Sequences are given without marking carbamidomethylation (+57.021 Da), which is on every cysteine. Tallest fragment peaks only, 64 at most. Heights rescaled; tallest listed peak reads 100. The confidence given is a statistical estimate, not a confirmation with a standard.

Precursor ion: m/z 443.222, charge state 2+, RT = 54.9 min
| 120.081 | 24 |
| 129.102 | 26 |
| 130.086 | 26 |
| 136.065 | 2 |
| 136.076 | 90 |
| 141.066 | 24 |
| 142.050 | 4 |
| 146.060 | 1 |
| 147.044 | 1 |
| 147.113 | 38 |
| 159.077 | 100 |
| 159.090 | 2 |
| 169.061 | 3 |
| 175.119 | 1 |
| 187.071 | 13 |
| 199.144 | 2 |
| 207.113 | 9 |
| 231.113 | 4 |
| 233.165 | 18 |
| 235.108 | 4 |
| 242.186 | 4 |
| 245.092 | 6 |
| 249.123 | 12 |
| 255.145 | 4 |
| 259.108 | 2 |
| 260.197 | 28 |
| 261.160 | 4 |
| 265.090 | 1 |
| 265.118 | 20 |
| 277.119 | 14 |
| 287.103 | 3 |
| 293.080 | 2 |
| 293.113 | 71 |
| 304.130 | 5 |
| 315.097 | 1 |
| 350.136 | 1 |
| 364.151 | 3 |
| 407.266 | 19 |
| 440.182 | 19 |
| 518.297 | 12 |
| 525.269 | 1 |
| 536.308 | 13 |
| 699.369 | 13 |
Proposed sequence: DAYEFIK (prob. 98%)
Modified residues: none
Chemical formula: C42H60N8O13
Calculated mass: 884.4280 Da
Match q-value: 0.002
Measured neutral mass: 884.429 Da
Order not shown by the fragments: D1-A2
Explained peaks:
a2 159.077
Y immonium 136.076
YE internal 293.113
y1 147.113
y2 260.197
y1-NH3 130.086
y1-H2O 129.102
F immonium 120.081
YE-CO internal 265.118
YEF internal 440.182
y3 407.266
FI-CO internal 233.165
EF internal 277.119
y4 536.308
y5 699.369
b2 187.071
EF-CO internal 249.123
y4-H2O 518.297
AY-CO internal 207.113
FI internal 261.160
AY internal 235.108
y2-H2O 242.186
AYE internal 364.151
b2-H2O 169.061
EF-H2O internal 259.108
b3 350.136

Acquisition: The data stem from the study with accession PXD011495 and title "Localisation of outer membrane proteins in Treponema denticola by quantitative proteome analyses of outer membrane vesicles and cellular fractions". Origin (species): Treponema denticola ATCC 35405. Protease: trypsin. Measured on Q Exactive (HCD).